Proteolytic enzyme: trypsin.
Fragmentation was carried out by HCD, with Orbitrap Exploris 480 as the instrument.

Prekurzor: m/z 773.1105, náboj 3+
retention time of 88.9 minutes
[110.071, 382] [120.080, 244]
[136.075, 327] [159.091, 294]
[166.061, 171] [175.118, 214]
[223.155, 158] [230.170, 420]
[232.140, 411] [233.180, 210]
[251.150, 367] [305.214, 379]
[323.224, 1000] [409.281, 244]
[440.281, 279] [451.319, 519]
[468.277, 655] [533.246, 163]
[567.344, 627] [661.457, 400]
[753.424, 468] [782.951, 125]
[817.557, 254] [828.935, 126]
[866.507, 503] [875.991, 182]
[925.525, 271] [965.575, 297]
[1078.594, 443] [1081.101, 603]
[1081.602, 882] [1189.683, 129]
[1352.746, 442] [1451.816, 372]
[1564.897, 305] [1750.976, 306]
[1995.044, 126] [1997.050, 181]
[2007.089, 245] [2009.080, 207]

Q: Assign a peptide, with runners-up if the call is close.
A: [+304.2071]-YVWLVYEQDRPLK[+304.2071] [secure]

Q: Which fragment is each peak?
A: y1+ at 451.319, y3+ at 661.457, y4+ at 817.557, y4++ at 409.281, y7+ at 1189.683, y8+ at 1352.746, y9+ at 1451.816, y10+ at 1564.897, y10++ at 782.951, y11+ at 1750.976, y11++ at 875.991, y12++ at 925.525, b1+ at 468.277, b2+ at 567.344, b3+ at 753.424, b4+ at 866.507, b5+ at 965.575, b10++ at 828.935, a1+ at 440.281, imm(Y) at 136.075, imm(W) at 159.091, whole tag at 305.214

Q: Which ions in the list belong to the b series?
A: b1, b2, b3, b4, b5 and b10.

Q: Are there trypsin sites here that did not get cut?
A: Missed cleavages: none.

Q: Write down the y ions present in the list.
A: y1, y3, y4, y7, y8, y9, y10, y11 and y12.